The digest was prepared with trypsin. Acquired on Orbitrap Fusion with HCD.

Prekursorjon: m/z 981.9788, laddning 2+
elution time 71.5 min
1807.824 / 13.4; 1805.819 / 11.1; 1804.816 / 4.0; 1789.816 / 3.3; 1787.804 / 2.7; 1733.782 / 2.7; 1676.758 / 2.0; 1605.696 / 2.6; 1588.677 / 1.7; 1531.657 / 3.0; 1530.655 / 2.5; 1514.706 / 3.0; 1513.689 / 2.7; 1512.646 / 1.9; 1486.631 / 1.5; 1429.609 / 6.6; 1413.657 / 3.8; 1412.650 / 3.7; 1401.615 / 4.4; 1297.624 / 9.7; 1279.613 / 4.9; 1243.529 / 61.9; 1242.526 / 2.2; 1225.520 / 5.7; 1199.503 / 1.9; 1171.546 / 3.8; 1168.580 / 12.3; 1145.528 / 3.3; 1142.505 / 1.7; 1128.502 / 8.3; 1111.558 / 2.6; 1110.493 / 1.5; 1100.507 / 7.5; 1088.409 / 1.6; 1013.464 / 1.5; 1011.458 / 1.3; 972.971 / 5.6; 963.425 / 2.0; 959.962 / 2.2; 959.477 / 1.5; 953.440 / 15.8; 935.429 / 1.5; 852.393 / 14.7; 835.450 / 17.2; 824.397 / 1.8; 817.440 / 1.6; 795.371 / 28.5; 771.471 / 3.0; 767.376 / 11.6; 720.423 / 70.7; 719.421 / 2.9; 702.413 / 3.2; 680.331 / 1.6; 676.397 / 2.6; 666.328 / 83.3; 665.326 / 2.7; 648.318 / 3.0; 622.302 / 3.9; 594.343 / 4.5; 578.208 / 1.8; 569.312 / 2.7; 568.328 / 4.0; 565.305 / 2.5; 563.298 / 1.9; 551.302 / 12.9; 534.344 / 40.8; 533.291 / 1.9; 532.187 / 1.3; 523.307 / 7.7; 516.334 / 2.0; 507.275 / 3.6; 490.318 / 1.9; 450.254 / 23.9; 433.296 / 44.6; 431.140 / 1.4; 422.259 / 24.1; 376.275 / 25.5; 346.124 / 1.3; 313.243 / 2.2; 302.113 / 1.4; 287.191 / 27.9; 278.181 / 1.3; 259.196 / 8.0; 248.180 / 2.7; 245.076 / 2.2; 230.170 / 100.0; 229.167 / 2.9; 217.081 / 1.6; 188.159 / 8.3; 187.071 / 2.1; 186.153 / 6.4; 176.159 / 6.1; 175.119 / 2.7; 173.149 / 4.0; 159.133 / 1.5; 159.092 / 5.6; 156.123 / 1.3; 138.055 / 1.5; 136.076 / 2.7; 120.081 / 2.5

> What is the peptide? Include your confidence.
[TMT6plex]-GYTDEGEFDWTGK[TMT6plex]
Est. probability: 0.99

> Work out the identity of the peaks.
immonium F at 120.081, immonium Y at 136.076, immonium W at 159.092, internal EG at 187.071, internal TD at 217.081, whole tag at 230.170, internal DE at 245.076, a1 at 259.196, b1 at 287.191, internal DW at 302.113, internal TDE at 346.124, y1 at 376.275, a2 at 422.259, internal DEGE at 431.140, y2 at 433.296, b2 at 450.254, y3-H2O at 516.334, a3 at 523.307, b3-H2O at 533.291, y3 at 534.344, b3 at 551.302, b4-H2O at 648.318, b4 at 666.328, y4-H2O at 702.413, y4 at 720.423, a5 at 767.376, b5 at 795.371, y5-H2O at 817.440, a6 at 824.397, y5 at 835.450, b6 at 852.393, b7-H2O at 963.425, precursor-H2O^2 at 972.971, a8 at 1100.507, b8-H2O at 1110.493, y7 at 1111.558, b8 at 1128.502, y8 at 1168.580, b9-H2O at 1225.520, b9 at 1243.529, y9-H2O at 1279.613, y9 at 1297.624, a10 at 1401.615, y10 at 1412.650, y10+i at 1413.657, b10 at 1429.609, b11-H2O at 1512.646, y11 at 1513.689, y11+i at 1514.706, b11 at 1530.655, b11+i at 1531.657, y12 at 1676.758

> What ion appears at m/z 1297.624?
m/z 1297.624 represents y9, namely the last 9 residues (EGEFDWTGK), charge 1+.

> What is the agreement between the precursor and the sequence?
theoretical_mz=981.9779; error=+0.9 ppm.

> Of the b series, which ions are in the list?
b1, b2, b3, b4, b5, b6, b8, b9, b10 and b11.

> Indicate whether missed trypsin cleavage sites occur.
No missed cleavages.